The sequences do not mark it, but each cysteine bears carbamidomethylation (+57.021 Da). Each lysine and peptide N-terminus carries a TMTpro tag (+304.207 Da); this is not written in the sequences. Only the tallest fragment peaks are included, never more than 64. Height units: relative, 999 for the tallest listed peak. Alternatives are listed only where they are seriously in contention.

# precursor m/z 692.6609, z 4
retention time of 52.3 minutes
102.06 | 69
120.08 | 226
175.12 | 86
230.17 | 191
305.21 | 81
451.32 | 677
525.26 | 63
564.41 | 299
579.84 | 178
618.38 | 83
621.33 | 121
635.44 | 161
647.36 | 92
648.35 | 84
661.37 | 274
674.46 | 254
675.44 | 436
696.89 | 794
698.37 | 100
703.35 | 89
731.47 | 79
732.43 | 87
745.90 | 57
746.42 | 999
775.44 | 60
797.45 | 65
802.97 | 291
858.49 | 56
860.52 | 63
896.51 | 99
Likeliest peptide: YKEEYAVLISEAQAIK
How sure: 99%
Modifications: only the fixed ones | Formula: C109[13C]21H210N22[15N]6O36 | Monoisotopic mass: 2766.5989 Da | Error: +5.6 ppm | Share of listed intensity explained: 62% | Bond coverage: 8 of 15 | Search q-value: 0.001 | Measured neutral mass: 2766.614 Da | Order not shown by the fragments: Y1-E4, I9-Q13
Assigned peaks:
imm(E): 102.06
tag ion: 305.21
y1: 451.32
y2: 564.41
b4^2+: 579.84
y3: 635.44
b5^2+: 661.37
b6^2+: 696.89
b7^2+: 746.42
b8^2+: 802.97

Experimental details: The sample was sourced from Mus musculus. Sample conditions: material: medial prefrontal cortex. Protease for the digest: trypsin. MS instrument: Orbitrap Fusion Lumos.